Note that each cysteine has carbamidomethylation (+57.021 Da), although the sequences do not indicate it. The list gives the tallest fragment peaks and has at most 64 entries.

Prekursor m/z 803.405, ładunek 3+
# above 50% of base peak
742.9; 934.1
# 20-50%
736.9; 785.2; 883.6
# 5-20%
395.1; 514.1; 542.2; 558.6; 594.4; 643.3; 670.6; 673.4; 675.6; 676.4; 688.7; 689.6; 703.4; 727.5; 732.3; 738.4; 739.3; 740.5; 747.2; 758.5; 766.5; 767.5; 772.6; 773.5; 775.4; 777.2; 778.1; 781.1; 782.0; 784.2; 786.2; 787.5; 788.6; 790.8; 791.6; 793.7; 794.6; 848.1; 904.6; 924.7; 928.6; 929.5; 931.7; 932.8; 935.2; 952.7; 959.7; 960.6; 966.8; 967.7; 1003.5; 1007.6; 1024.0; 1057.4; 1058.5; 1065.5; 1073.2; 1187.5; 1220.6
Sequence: TQGAAAFEGAVIAYEPVWAIGTGK selected as M+1 (55%)
Fragment assignments:
* 732.3 = y7
* 928.6 = y9 +PV
* 1220.6 = y11 +YE
* 904.6 = b10
* 1003.5 = b11 +V
* 1187.5 = b13 +IA
* 594.4 = b13++
* 740.5 = b15++ +YE
* 758.5 = b8-H2O
* 929.5 = y9 M+1

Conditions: The peptides result from digestion with trypsin. MS/MS acquired on LTQ Orbitrap Velos. Low-resolution MS/MS; allow 0.5 m/z on fragment masses.